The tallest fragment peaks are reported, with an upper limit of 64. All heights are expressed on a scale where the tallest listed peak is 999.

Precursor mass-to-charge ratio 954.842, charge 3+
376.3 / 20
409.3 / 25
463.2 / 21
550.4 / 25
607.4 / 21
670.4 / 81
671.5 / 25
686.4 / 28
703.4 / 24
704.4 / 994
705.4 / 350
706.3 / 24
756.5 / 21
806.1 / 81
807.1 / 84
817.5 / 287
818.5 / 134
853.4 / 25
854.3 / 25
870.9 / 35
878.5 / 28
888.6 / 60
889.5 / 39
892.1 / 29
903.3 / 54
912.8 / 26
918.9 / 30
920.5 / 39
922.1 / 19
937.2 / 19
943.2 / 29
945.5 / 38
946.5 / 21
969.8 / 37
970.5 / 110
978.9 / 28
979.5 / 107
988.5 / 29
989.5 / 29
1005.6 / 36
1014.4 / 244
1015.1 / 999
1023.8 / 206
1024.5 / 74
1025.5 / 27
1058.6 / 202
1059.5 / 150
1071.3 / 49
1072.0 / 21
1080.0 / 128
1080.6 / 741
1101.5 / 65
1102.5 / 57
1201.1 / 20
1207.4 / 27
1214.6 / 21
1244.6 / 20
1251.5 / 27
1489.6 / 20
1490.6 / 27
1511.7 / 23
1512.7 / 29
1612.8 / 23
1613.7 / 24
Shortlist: {"[TMT6plex]-NPTQFQLPNELTC[Carbamidomethyl]TTALPGSSK[TMT6plex]": 0.99}
Chemical formula: C119[13C]8H206N30[15N]2O40S
Monoisotopic mass: 2861.4999 Da
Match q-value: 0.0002
Observed mass: 2861.504 Da
Order taken from the database: N1-Q4, F5-Q6, P8-L11, C13-T14
Matched peaks:
y1 +K[TMT6plex]	376.3
y2 +S	463.2
y3 +S	550.4
y4 +G	607.4
y5 +P	704.4
y6 +L	817.5
y7 +A	888.6
y8 +T	989.5
b4	670.4
b6 +FQ	945.5
b7 +L	1058.6
b11	1511.7
b11 2+	756.5
b12 +T	1612.8
b12 2+	807.1
b17 2+	1080.0
y5-H2O	686.4
b16-H2O 2+ or y17-H2O 2+	1014.4
y17 2+ or b16 2+	1023.8
b4 isotope	671.5
y5 isotope	705.4
y6 isotope	818.5
y7 isotope	889.5
b6 isotope	946.5
b7 isotope	1059.5
b12 isotope	1613.7

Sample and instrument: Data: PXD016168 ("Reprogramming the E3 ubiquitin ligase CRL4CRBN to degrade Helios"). Sample organism: Homo sapiens. Sample details: run type: fraction series; strain: Jurkat; material: cells; health: T-cell acute lymphoblastic leukemia cell line; time: 4 hours; tmt channels: vehicle (DMSO) x3, ALV1 1 µM, ALV2 1 µM; fraction: 4. The proteins had been digested by trypsin. Setup: Orbitrap Fusion Lumos, CID. Fragment masses are of low resolution, good to about 0.5 m/z.